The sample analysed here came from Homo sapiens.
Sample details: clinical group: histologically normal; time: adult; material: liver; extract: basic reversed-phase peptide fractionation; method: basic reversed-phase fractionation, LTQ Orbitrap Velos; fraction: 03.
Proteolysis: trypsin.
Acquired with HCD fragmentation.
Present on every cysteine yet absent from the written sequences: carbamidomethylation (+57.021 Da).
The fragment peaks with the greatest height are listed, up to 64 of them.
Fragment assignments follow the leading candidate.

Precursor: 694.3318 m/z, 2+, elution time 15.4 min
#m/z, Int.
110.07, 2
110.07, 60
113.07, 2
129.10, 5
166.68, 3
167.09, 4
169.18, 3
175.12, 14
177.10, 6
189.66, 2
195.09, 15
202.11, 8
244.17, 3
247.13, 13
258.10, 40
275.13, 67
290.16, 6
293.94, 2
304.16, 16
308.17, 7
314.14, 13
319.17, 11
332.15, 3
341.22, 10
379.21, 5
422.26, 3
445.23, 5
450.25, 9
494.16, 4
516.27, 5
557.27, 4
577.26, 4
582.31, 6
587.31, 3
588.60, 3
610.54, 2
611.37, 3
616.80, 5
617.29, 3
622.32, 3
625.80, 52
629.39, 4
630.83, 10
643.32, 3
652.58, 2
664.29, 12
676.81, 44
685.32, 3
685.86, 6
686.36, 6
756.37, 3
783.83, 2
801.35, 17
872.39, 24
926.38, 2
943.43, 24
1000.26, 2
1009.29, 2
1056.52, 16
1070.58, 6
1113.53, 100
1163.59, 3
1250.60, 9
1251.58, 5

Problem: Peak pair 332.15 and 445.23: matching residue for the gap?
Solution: Taking the difference yields 113.08, in agreement with leucine or isoleucine (L/I), residue mass 113.08.

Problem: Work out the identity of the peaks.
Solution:
| m/z | ion |
|---|---|
| 175.12 | y1 |
| 304.16 | y2 |
| 577.26 | y5 |
| 664.29 | y6 |
| 801.35 | y7 |
| 872.39 | y8 |
| 943.43 | y9 |
| 1056.52 | y10 |
| 1113.53 | y11 |
| 557.27 | y11(2+) |
| 1250.60 | y12 |
| 625.80 | y12(2+) |
| 275.13 | b2 |
| 332.15 | b3 |
| 445.23 | b4 |
| 516.27 | b5 |
| 587.31 | b6 |
| 616.80 | y12-H2O(2+) |
| 617.29 | y12-NH3(2+) |
| 314.14 | b3-H2O |
| 247.13 | a2 |
| 685.32 | p-H2O(2+) |
| 167.09 | HG-CO internal |
| 195.09 | HG internal |
| 308.17 | HGL internal |
| 379.21 | HGLA internal |
| 110.07 | imm(H) |

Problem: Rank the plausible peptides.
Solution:
* HHGLAAHSSGEER (0.99)

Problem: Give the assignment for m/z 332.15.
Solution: m/z 332.15 corresponds to b3, i.e. the first 3 residues (HHG), charge 1+.

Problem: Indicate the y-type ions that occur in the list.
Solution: y1, y2, y5, y6, y7, y8, y9, y10, y11 and y12.

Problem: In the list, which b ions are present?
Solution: b2, b3, b4, b5 and b6.

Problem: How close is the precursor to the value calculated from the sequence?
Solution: That is an error of +7.3 ppm, since the calculated m/z is 694.3267.